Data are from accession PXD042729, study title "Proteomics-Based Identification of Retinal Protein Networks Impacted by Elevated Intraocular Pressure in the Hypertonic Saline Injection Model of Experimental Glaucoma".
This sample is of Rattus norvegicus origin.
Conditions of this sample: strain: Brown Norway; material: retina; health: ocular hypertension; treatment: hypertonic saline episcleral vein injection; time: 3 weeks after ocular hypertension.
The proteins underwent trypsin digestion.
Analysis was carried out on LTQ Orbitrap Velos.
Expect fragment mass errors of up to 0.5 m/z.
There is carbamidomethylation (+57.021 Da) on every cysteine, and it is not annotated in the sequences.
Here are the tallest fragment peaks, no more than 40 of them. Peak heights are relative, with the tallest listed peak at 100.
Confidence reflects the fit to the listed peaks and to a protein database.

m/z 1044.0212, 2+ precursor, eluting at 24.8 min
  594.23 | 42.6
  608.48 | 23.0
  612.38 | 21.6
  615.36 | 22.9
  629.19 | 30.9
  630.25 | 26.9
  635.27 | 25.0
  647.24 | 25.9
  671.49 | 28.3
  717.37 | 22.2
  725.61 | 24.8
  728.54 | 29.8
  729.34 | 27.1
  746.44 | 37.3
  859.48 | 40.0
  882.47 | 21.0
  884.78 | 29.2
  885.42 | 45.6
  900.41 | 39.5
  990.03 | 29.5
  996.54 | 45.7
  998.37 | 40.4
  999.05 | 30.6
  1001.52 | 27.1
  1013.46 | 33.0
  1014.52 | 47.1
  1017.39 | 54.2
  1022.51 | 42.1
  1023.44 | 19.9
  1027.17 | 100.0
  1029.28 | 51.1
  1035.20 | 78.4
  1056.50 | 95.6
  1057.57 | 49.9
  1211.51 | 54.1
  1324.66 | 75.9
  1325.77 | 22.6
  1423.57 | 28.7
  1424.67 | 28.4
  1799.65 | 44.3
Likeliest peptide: SCASQLVLGDNSPALRENR
How sure: 0.90
Molecular formula: C84H143N29O31S
Monoisotopic mass: 2086.0226 Da
Mass error: +2.5 ppm
Share of listed intensity explained: 32%
Bonds covered: 5 of 18
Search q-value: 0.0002
Matched peaks:
m/z 629.19: b6-H2O
m/z 647.24: b6
m/z 671.49: y12(2+)
m/z 728.54: b7-H2O
m/z 746.44: b7
m/z 859.48: b8
m/z 885.42: y16(2+)
m/z 1013.46: b10-H2O
m/z 1035.20: precursor-H2O(2+)
m/z 1056.50: y9
m/z 1057.57: y9 iso1